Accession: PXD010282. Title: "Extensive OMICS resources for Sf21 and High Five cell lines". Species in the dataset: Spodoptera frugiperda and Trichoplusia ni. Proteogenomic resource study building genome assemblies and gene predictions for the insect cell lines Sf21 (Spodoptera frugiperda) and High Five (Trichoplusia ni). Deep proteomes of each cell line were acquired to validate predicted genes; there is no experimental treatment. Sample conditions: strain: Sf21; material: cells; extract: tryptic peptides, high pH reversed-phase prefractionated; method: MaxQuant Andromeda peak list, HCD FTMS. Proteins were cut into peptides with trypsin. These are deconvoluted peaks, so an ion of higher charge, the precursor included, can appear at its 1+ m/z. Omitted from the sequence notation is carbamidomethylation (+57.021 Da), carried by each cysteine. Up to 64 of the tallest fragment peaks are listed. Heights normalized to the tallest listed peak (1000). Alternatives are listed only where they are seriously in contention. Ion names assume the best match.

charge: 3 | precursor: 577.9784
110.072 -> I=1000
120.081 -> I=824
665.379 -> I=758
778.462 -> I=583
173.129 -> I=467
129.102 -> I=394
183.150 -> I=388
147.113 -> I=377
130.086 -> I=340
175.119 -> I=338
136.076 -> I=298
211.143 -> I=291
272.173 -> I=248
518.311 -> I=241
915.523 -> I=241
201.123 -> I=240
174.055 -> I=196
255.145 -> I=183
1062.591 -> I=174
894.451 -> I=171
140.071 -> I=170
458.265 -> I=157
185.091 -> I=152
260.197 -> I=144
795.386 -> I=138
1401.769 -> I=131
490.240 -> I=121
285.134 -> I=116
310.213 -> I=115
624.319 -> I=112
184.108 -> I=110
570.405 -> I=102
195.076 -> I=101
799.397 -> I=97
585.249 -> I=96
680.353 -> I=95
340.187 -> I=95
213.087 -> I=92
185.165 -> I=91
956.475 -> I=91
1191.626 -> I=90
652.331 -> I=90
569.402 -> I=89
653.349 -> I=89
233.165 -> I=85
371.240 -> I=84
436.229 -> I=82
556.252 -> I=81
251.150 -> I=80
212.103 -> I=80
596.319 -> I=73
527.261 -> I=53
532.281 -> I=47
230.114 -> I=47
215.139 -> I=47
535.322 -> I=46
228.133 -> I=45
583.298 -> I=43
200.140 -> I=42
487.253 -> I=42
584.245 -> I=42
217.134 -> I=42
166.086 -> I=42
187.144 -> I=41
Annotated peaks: 175.119 -> y1; 272.173 -> y2; 371.240 -> y3; 518.311 -> y4; 665.379 -> y5; 778.462 -> y6; 915.523 -> y7; 458.265 -> y7++; 1062.591 -> y8; 1191.626 -> y9; 596.319 -> y9++; 1401.769 -> y11; 230.114 -> b2; 255.145 -> y2-NH3; 212.103 -> b2-H2O; 213.087 -> b2-NH3; 652.331 -> b6-H2O; 799.397 -> b7-H2O; 183.150 -> internal PL-CO; 211.143 -> internal PL; 251.150 -> internal HL; 285.134 -> internal FH; 340.187 -> internal PLE; 487.253 -> internal PLEF; 527.261 -> internal LEFH; 624.319 -> internal PLEFH; 110.072 -> immonium H; 120.081 -> immonium F
Top hit: QTTPLEFHLFFVPR - 0.99
Mods: none
Chemical formula: C84H122N20O20
Calculated mass: 1730.9144 Da
Intensity explained: 58%
Bond coverage: 11 of 13
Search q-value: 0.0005
Observed mass: 1730.913 Da